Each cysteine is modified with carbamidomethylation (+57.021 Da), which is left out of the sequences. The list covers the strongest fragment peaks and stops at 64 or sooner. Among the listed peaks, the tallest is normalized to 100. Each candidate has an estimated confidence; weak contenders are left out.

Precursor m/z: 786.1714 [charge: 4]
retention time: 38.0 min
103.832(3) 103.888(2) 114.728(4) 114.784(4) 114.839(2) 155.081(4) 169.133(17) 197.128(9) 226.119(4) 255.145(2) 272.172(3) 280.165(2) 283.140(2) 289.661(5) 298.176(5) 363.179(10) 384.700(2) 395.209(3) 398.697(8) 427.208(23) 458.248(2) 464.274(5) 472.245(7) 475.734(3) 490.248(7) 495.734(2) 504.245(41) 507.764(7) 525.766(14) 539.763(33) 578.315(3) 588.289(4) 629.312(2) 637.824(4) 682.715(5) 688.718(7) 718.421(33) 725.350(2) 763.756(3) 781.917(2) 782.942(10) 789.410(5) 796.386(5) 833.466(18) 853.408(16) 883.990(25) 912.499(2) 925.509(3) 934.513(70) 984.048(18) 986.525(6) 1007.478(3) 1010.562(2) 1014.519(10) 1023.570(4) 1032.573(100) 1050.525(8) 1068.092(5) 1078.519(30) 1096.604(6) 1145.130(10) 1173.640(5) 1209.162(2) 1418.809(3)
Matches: {"VRAHNM[Oxidation]AGPGAPVTTTEPVTVQEILQRPR": 0.99}
PTMs: oxidation on M6; Mass error: +1.7 ppm; Share of listed intensity explained: 89%; Bonds covered: 15 of 28; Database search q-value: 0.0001; From protein: Myosin-binding protein C, cardiac-type (MYBPC3, Q14896); Protein positions: 944-972; Measured neutral mass: 3140.656 Da
Peak identities:
103.832(3)(none) 103.888(2)(none) 114.728(4)(none) 114.784(4)(none) 114.839(2)(none) 155.081(4)(int(GP)) 169.133(17)(int(PV-28)) 197.128(9)(int(PV)) 226.119(4)(int(AGP)) 255.145(2)(y2-17) 272.172(3)(y2) 280.165(2)(int(PVT-18)) 283.140(2)(int(AGPG)) 289.661(5)(b5^2+) 298.176(5)(int(PVT)) 363.179(10)(b6^2+) 384.700(2)(none) 395.209(3)(none) 398.697(8)(b7^2+) 427.208(23)(b8^2+) 458.248(2)(none) 464.274(5)(b4) 472.245(7)(none) 475.734(3)(b9^2+) 490.248(7)(none) 495.734(2)(b10-17^2+) 504.245(41)(b10^2+) 507.764(7)(none) 525.766(14)(none) 539.763(33)(b11^2+) 578.315(3)(b5) 588.289(4)(b12^2+) 629.312(2)(b13-17^2+) 637.824(4)(b13^2+) 682.715(5)(none) 688.718(7)(y18^3+) 718.421(33)(y12^2+) 725.350(2)(b6) 763.756(3)(y21^3+) 781.917(2)(precursor-17^4+) 782.942(10)(y13^2+) 789.410(5)(b8-64) 796.386(5)(b7) 833.466(18)(y14^2+) 853.408(16)(b8) 883.990(25)(y15^2+) 912.499(2)(none) 925.509(3)(y16-18^2+) 934.513(70)(y16^2+) 984.048(18)(y17^2+) 986.525(6)(none) 1007.478(3)(b10) 1010.562(2)(none) 1014.519(10)(b11-64) 1023.570(4)(y18-18^2+) 1032.573(100)(y18^2+) 1050.525(8)(a11) 1068.092(5)(y19^2+) 1078.519(30)(b11) 1096.604(6)(y20^2+) 1145.130(10)(y21^2+) 1173.640(5)(y22^2+) 1209.162(2)(y23^2+) 1418.809(3)(y12-17)

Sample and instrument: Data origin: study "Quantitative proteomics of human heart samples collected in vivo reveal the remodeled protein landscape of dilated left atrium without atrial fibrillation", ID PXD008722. Organism of origin: Homo sapiens. Experimental condition: material: right atrium biopsy; clinical group: mitral valve regurgitation; fraction: 5. For digestion, trypsin was used. Note that the data were acquired on Q Exactive with HCD fragmentation.